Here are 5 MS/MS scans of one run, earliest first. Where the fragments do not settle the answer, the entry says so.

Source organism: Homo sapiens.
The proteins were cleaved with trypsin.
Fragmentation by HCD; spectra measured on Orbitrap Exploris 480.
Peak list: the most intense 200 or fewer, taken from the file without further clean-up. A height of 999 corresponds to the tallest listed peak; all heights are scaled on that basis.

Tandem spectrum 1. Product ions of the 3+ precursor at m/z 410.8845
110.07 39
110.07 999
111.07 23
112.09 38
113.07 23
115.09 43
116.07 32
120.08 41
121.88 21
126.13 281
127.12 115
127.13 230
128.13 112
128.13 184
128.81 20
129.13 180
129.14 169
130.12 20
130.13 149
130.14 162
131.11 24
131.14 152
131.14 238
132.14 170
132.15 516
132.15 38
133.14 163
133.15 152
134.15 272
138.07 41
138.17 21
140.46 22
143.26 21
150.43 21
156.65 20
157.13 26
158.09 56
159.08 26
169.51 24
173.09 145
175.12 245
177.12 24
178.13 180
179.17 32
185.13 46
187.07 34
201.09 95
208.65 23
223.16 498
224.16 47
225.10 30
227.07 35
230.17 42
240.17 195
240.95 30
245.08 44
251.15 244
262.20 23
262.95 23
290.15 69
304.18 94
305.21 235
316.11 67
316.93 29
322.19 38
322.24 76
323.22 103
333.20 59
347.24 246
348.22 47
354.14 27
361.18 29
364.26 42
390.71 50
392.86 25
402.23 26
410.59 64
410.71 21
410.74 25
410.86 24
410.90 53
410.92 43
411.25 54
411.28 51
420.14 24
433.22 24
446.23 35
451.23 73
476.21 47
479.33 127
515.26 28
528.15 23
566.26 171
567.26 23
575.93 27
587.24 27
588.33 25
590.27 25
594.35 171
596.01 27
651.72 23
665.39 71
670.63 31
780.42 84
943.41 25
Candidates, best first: none found

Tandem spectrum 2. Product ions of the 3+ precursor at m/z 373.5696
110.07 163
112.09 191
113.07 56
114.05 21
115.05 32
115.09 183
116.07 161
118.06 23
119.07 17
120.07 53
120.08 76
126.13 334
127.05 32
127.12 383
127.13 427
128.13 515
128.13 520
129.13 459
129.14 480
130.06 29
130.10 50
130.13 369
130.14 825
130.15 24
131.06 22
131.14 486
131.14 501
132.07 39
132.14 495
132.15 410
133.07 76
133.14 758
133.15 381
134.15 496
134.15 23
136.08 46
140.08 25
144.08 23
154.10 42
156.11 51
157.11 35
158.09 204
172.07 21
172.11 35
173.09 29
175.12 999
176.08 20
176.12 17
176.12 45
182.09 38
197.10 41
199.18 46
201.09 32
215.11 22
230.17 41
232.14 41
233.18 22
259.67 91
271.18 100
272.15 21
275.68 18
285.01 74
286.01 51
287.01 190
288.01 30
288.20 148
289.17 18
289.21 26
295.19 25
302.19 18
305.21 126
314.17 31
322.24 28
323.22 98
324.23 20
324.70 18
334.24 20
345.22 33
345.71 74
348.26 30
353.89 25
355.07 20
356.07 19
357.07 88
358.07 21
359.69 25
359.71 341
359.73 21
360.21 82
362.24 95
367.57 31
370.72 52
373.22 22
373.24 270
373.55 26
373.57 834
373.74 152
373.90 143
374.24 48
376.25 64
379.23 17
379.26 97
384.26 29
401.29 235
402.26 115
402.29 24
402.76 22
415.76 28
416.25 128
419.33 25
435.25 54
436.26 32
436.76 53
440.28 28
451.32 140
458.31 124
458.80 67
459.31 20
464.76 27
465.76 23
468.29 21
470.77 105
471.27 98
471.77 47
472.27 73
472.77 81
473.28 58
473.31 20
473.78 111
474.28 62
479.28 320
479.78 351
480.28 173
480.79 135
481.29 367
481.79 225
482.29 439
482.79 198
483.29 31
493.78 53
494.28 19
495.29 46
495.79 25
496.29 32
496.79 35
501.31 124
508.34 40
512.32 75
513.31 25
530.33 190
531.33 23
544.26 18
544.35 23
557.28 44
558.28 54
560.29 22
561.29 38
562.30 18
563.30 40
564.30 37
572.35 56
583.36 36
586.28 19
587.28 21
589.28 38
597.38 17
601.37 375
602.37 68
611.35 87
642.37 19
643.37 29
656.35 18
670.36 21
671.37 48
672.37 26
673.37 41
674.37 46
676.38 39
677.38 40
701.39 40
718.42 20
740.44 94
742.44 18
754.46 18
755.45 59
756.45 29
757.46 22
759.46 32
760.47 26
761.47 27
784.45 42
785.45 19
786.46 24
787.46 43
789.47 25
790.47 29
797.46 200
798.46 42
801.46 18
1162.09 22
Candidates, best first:
  [TMTpro]-GRAEIIR (fairly high, 95%)
Theoretical neutral mass: 1117.6892 Da; Mass error: -2.0 ppm; Explained intensity: 60%; Protein: Hematopoietic prostaglandin D synthase (HPGDS, O60760); Location: 13-19; Residues whose order the peaks leave open: none
Fragment annotation: imm. R-NH3 at 112.09; reporter at 126.13; reporter at 127.12; reporter at 127.13; reporter at 128.13; reporter at 128.13; reporter at 129.13; reporter at 129.14; reporter at 130.13; reporter at 130.14; reporter at 130.15; reporter at 131.14; reporter at 131.14; reporter at 132.14; reporter at 132.15; reporter at 133.14; reporter at 133.15; reporter at 134.15; reporter at 134.15; y1-H2O at 157.11; y1-NH3 at 158.09; y1 at 175.12; y1+i at 176.12; b2(2+) at 259.67; y2-NH3 at 271.18; y2 at 288.20; y2+i at 289.21; b3(2+) at 295.19; cleaved tag at 305.21; int(AEI) at 314.17; a1 at 334.24; b4(2+) at 359.71; b4(2+)+i at 360.21; b1 at 362.24; prec-H2O(3+) at 367.57; y6-NH3(2+) at 370.72; prec(3+) at 373.57; prec(3+)+i at 373.90; prec(3+)+2i at 374.24; y6(2+) at 379.23; y3-NH3 at 384.26; y3 at 401.29; y3+i at 402.29; b5(2+) at 416.25; b2-NH3 at 501.31; y4-H2O at 512.32; y4 at 530.33; y4+i at 531.33; b3-NH3 at 572.35; y5-H2O at 583.36; y5 at 601.37; y5+i at 602.37; b4-NH3 at 701.39; b4 at 718.42; y6-NH3 at 740.44

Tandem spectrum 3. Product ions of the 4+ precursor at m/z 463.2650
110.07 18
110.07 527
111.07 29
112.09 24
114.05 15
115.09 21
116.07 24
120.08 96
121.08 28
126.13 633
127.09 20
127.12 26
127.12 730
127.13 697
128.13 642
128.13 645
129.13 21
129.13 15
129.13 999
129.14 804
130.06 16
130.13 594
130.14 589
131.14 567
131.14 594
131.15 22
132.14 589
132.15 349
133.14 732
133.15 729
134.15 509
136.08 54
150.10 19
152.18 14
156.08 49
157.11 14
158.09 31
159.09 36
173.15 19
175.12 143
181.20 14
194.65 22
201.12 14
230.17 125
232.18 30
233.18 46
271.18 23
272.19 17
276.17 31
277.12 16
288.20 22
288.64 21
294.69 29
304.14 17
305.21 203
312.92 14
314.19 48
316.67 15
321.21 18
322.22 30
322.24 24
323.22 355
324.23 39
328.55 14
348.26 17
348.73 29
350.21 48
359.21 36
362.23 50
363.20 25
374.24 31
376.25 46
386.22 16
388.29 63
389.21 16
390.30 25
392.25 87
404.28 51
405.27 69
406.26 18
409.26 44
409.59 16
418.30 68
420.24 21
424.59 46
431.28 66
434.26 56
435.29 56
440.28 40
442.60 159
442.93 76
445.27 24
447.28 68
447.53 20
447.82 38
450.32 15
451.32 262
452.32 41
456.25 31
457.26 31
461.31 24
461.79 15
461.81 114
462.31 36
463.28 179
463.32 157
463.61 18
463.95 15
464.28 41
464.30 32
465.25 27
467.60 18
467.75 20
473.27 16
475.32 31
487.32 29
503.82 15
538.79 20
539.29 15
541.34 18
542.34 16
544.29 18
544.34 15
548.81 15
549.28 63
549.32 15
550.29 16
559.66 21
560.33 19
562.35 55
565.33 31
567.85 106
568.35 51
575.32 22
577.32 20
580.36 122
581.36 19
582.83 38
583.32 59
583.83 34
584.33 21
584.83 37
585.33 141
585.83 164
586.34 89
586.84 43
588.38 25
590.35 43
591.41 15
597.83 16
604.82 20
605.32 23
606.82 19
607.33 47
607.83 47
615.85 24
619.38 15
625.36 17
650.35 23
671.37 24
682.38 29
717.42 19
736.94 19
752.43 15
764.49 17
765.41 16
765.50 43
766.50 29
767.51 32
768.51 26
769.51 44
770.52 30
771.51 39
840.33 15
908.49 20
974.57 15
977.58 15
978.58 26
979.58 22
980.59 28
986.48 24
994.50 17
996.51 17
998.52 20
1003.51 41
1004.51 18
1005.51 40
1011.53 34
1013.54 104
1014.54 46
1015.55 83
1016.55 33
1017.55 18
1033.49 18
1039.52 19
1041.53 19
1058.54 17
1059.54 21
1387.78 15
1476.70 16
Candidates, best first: unidentified

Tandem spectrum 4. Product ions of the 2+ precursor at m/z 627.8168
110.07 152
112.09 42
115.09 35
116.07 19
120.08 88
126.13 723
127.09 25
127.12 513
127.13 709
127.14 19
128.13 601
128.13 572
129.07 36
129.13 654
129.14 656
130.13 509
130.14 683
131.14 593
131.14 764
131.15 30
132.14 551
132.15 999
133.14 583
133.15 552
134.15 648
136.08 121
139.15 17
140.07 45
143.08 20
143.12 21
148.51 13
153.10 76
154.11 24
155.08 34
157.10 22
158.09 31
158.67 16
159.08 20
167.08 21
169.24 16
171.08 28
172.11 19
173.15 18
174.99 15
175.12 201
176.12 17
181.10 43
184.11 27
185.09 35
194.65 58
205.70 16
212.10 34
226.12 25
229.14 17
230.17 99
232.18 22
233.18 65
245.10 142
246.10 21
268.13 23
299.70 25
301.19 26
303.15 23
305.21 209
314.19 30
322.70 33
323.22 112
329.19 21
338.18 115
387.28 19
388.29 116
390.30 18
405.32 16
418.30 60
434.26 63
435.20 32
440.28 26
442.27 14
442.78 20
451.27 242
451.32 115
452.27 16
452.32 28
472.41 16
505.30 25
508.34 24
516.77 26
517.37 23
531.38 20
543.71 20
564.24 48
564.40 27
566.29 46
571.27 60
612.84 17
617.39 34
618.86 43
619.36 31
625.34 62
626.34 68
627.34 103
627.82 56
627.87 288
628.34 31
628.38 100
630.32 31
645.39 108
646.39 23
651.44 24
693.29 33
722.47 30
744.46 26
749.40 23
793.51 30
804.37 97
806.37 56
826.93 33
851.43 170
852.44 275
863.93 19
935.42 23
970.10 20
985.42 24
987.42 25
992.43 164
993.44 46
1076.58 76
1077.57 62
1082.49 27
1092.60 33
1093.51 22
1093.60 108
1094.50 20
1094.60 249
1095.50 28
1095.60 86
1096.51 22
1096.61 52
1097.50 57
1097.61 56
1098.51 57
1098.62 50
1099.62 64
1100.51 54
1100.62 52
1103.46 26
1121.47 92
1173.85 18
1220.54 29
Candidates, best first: not identified

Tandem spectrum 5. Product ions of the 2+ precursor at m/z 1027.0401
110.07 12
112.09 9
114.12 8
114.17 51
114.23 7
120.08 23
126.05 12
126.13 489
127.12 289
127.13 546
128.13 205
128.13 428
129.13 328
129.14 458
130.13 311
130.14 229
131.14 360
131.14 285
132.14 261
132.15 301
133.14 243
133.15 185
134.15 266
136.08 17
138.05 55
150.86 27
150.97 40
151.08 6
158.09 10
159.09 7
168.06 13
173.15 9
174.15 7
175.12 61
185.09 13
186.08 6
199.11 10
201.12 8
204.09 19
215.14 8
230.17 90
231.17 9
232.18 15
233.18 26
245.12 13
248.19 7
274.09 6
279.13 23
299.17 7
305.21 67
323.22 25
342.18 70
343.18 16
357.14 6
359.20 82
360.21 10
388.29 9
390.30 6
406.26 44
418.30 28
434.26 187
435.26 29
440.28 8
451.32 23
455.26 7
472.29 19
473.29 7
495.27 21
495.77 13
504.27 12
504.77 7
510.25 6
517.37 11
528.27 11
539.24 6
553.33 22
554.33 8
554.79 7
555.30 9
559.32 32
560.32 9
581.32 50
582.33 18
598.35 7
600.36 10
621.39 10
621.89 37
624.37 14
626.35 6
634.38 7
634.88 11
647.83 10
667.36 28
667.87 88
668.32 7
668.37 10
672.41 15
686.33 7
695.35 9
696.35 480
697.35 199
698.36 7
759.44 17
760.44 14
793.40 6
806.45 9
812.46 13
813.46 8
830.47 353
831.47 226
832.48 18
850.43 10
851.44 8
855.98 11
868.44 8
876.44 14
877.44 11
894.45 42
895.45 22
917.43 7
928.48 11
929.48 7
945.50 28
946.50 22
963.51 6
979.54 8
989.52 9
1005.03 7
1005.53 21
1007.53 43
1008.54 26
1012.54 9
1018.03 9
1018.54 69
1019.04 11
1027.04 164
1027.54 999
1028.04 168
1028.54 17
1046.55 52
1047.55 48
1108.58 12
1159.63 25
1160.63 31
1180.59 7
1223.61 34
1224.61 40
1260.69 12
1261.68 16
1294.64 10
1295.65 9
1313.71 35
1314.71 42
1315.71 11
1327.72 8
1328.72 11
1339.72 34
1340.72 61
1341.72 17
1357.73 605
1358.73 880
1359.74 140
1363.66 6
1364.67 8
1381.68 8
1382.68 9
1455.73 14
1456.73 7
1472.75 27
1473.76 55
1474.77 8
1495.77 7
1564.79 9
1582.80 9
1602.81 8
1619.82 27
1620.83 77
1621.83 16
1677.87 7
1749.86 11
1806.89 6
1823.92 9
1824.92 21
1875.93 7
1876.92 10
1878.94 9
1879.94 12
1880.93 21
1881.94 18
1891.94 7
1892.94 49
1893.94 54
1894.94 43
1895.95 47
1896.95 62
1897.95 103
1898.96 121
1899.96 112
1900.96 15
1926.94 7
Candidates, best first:
  [TMTpro]-EFDPTITDASLSLPSR (high, 99%)
Theoretical neutral mass: 2052.0700 Da; Mass error: -2.1 ppm; Explained intensity: 75%; Protein: Caldesmon (CALD1, Q05682); Location: 120-135; Residues whose order the peaks leave open: P14-S15
Fragment annotation: imm. R-NH3 at 112.09; imm. F at 120.08; reporter at 126.13; reporter at 127.12; reporter at 127.13; reporter at 128.13; reporter at 128.13; reporter at 129.13; reporter at 129.14; reporter at 130.13; reporter at 130.14; reporter at 131.14; reporter at 131.14; reporter at 132.14; reporter at 132.15; reporter at 133.14; reporter at 133.15; reporter at 134.15; y1-NH3 at 158.09; y1 at 175.12; int(PS) at 185.09; int(PT) at 199.11; int(SL) at 201.12; int(TI) at 215.14; y2-NH3 at 245.12; cleaved tag at 305.21; y3-NH3 at 342.18; y3-NH3+i at 343.18; y3 at 359.20; y3+i at 360.21; a1 at 406.26; b1 at 434.26; b1+i at 435.26; y4-NH3 at 455.26; y4 at 472.29; y4+i at 473.29; int(PTITD) at 528.27; a2 at 553.33; a2+i at 554.33; y5 at 559.32; y5+i at 560.32; b2 at 581.32; b2+i at 582.33; y6 at 672.41; b3 at 696.35; b3+i at 697.35; b3+2i at 698.36; y7 at 759.44; y7+i at 760.44; b4 at 793.40; y8-H2O at 812.46; y8-H2O+i at 813.46; y8 at 830.47; y8+i at 831.47; y8+2i at 832.48; b5-H2O at 876.44; b5-H2O+i at 877.44; b5 at 894.45; b5+i at 895.45; y9-NH3 at 928.48; y9-NH3+i at 929.48; y9 at 945.50; y9+i at 946.50; a6 at 979.54; b6-H2O at 989.52; b6 at 1007.53; b6+i at 1008.54; prec-H2O(2+) at 1018.03; prec-NH3(2+) at 1018.54; prec-NH3(2+)+i at 1019.04; prec(2+) at 1027.04; y10 at 1046.55; y10+i at 1047.55; b7 at 1108.58; y11 at 1159.63; y11+i at 1160.63; b8 at 1223.61; b8+i at 1224.61; y12 at 1260.69; y12+i at 1261.68; b9 at 1294.64; b9+i at 1295.65; y13-H2O at 1339.72; y13 at 1357.73; y13+i at 1358.73; y13+2i at 1359.74; b10-H2O at 1363.66; b10-H2O+i at 1364.67; b10 at 1381.68; b10+i at 1382.68; y14-NH3 at 1455.73; y14-NH3+i at 1456.73; y14 at 1472.75; y15 at 1619.82